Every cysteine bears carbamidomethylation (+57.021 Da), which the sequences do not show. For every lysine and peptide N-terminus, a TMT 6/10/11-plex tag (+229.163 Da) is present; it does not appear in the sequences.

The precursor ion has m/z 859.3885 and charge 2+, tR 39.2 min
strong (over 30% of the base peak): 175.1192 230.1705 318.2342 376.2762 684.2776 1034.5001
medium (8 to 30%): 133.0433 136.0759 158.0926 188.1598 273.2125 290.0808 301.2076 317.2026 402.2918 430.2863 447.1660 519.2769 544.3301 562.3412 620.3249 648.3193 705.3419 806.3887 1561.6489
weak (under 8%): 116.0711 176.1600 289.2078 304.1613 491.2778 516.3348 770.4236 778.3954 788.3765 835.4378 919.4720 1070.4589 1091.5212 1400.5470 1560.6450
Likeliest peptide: AW[Dioxidation]EGTLDGYCER (0.90)
Chemical formula: C70[13C]4H109N18[15N]O26S
Precursor mass error: +0.5 ppm
Share of listed intensity explained: 70%
Backbone bonds with an ion: 10 of 11
Measured neutral mass: 1716.762 Da
Order not fixed by the main ion series: Y9-C10
Fragment ions:
133.0433  Imm-C(cam)
136.0759  Imm-Y
158.0926  y1-NH3+
175.1192  y1+
230.1705  cleaved tag
273.2125  a1+
290.0808  internal CE
301.2076  b1+
304.1613  y2+
447.1660  y3-NH3+
491.2778  a2+
519.2769  b2+
620.3249  a3+
648.3193  b3+
684.2776  y5+
705.3419  b4+
778.3954  a5+
788.3765  b5-H2O+
806.3887  b5+
919.4720  b6+
1034.5001  b7+
1070.4589  y9+
1091.5212  b8+
1400.5470  y11-NH3+

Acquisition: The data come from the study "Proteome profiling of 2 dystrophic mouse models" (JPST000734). The sample was sourced from Mus musculus. Sample details: strain: C57BL/6 background; material: tibialis anterior muscle; health: mixed: healthy and Duchenne muscular dystrophy models; multiplexed genotypes: wild type, mdx, mdx52 (3 mice each); fraction: IEF fraction 25. enzyme=trypsin. The measurements used Q Exactive as the mass spectrometer and HCD for fragmentation.